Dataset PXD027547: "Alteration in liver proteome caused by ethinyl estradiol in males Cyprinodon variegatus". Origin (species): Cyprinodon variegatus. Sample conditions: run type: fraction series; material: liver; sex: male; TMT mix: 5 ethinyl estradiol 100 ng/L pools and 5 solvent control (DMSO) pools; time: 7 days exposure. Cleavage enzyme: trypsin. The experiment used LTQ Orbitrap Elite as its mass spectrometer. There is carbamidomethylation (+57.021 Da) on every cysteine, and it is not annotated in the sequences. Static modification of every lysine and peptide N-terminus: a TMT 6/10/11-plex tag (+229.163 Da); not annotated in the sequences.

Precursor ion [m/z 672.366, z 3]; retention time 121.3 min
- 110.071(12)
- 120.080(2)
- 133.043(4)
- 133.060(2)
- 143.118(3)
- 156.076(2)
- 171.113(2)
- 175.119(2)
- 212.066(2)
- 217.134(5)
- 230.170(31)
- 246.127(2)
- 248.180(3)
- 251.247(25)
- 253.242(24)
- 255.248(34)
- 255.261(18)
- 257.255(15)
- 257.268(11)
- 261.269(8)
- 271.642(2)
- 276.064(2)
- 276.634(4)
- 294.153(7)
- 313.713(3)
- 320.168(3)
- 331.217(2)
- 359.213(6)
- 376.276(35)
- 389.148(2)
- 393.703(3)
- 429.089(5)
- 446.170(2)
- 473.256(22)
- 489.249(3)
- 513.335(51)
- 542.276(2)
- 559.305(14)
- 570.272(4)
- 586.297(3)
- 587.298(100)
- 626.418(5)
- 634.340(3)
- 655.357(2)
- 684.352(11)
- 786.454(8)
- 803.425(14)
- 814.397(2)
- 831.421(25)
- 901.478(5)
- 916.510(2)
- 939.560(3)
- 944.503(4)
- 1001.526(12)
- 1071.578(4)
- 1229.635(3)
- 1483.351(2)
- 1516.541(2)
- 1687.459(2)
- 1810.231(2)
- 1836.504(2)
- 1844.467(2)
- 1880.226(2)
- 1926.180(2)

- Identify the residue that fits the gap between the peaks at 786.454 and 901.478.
  The difference is 115.024, which corresponds to aspartate (D), residue mass 115.027.

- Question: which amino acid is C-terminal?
  K, that is, lysine.

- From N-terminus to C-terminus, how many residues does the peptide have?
  Its length is 13 residues.

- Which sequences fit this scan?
  ENNPFLGIDCLHK, secure, 99%

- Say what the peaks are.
  110.071 is imm(H); 120.080 is imm(F); 133.043 is imm(C(cam)); 143.118 is internal LG-28; 171.113 is internal LG; 230.170 is cleaved tag; 276.064 is internal DC; 313.713 is y3^2+; 331.217 is a1; 359.213 is b1; 376.276 is y1; 389.148 is internal IDC; 446.170 is internal GIDC; 473.256 is b2; 513.335 is y2; 559.305 is a3; 570.272 is b3-17; 587.298 is b3; 626.418 is y3; 684.352 is b4; 786.454 is y4; 803.425 is a5; 814.397 is b5-17; 831.421 is b5; 901.478 is y5; 916.510 is a6; 944.503 is b6; 1001.526 is b7; 1071.578 is y7; 1229.635 is b9

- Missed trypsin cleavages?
  Missed cleavages: none.

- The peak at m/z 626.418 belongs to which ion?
  The signal at m/z 626.418 is annotated y3: the last 3 residues (LHK), charge 1+.

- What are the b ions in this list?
  b1, b2, b3, b4, b5, b6, b7 and b9.

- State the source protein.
  T-complex protein 1 subunit epsilon (A0A3Q2CIH6), residues 484 to 496.